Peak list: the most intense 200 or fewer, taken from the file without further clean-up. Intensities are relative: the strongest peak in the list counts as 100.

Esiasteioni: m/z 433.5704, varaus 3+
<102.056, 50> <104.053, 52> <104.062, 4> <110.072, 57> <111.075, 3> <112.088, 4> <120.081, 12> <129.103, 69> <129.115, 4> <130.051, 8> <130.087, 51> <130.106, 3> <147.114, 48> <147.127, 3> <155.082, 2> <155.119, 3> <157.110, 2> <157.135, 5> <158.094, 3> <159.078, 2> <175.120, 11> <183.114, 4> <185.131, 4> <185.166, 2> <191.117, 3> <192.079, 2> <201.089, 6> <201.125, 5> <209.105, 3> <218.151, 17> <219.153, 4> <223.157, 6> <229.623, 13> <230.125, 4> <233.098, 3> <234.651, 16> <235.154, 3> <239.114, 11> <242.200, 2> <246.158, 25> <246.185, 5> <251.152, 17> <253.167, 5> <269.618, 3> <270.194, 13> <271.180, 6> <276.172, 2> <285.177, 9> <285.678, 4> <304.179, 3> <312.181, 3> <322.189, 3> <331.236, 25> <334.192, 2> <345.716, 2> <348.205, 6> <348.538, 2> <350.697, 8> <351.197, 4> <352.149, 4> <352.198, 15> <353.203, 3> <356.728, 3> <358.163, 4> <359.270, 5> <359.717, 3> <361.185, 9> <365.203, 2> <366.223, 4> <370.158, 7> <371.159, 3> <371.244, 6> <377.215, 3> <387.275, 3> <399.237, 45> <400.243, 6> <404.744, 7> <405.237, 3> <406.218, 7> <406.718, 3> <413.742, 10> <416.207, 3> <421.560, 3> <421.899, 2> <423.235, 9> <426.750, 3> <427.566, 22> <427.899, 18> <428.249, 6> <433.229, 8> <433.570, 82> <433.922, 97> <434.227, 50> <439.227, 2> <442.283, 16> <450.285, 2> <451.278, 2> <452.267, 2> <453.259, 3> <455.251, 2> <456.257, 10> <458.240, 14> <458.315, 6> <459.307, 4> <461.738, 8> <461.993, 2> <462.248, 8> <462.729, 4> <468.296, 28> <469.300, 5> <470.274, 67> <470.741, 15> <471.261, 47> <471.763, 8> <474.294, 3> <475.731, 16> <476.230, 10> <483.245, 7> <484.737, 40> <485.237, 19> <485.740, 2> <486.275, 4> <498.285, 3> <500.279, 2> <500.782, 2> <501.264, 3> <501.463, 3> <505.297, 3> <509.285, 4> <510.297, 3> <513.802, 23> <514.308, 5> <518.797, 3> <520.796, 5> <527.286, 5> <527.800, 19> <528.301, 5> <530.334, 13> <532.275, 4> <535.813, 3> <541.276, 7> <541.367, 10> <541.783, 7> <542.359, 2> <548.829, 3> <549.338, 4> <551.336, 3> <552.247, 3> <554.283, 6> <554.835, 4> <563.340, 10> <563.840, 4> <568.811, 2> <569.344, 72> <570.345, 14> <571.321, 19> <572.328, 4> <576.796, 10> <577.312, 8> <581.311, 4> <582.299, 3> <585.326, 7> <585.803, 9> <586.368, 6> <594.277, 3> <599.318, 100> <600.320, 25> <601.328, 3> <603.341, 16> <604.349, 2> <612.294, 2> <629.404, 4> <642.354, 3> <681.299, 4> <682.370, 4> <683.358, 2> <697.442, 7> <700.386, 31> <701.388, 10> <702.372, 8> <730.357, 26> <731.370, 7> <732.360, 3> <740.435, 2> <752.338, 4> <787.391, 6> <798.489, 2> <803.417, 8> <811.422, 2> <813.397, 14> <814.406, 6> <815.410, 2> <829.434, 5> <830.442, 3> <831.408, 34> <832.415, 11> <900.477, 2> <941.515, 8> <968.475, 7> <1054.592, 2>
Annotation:
  147.11 y1
  218.15 y2
  331.24 y3
  468.30 y4
  234.65 y4++
  569.34 y5
  285.18 y5++
  700.39 y6
  350.70 y6++
  829.43 y7
  270.19 b2
  399.24 b3
  470.27 b4
  599.32 b5
  730.36 b6
  831.41 b7
  416.21 b7++
  968.48 b8
  484.74 b8++
  541.28 b9++
  576.80 b10++
  129.10 y1-H2O
  130.09 y1-NH3
  201.13 y2-NH3
  450.29 y4-H2O
  551.34 y5-H2O
  276.17 y5-H2O++
  682.37 y6-H2O
  683.36 y6-NH3
  811.42 y7-H2O
  253.17 b2-NH3
  191.12 b3-H2O++
  452.27 b4-H2O
  581.31 b5-H2O
  813.40 b7-H2O
  475.73 b8-H2O++
  532.28 b9-H2O++
  129.12 a1
  242.20 a2
  371.24 a3
  442.28 a4
  571.32 a5
  803.42 a7
  427.57 precursor-H2O+++
  433.57 precursor+++
  157.14 internal LA-CO
  185.13 internal LA
  201.09 internal EA
  223.16 internal HL-CO
  233.10 internal MT
  239.11 internal TH
  251.15 internal HL
  322.19 internal HLA
  334.19 internal THL-H2O
  352.20 internal THL
  370.16 internal MTH
  423.24 internal THLA
  483.25 internal MTHL
  102.06 imm(E)
  104.05 imm(M)
  110.07 imm(H)
  112.09 imm(R-NH3)
  111.08 imm(H) isotope
  219.15 y2 isotope
  235.15 y4++ isotope
  285.68 y5++ isotope
  351.20 y6++ isotope
  353.20 internal THL isotope
  371.16 internal MTH isotope
  400.24 b3 isotope
  427.90 precursor-H2O+++ isotope
  469.30 y4 isotope
  476.23 b8-H2O++ isotope
  485.24 b8++ isotope
  485.74 b8++ 2nd isotope
  541.78 b9++ isotope
  570.35 y5 isotope
  572.33 a5 isotope
  600.32 b5 isotope
  601.33 b5 2nd isotope
  701.39 y6 isotope
  814.41 b7-H2O isotope
  815.41 b7-H2O 2nd isotope
  830.44 y7 isotope
  832.42 b7 isotope
Proposed peptide: RLEAEMTHLAK
How sure: confident
Runners-up: nothing close
Modified residues: none; Calculated monoisotopic mass: 1297.6813 Da; Precursor error: +6.2 ppm; Share of listed intensity explained: 64%; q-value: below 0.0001; Protein: Threonine--tRNA ligase (thrS, A0A8S0Y1T8); Location: 119-129; Species: Acididesulfobacillus acetoxydans
Apparently also in the isolation window: IREGLKEDIVK, charge 3, m/z 433.93; its peaks: y3 359.27, b4 456.26, y4 474.29, y5 603.34, b6 697.44, b8 941.52, b9 1054.59

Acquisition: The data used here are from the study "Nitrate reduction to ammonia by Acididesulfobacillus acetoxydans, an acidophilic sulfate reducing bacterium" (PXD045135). The origin of the sample is Acididesulfobacillus acetoxydans. Conditions of this sample: strain: DSM 29876; material: cells; medium: anoxic basal medium with glycerol and yeast extract; time: mid-exponential phase; treatment: nitrate as electron acceptor (20 mM nitrate). Digestion of the proteins employed trypsin. Note that the data were acquired on Orbitrap Exploris 480 with HCD fragmentation.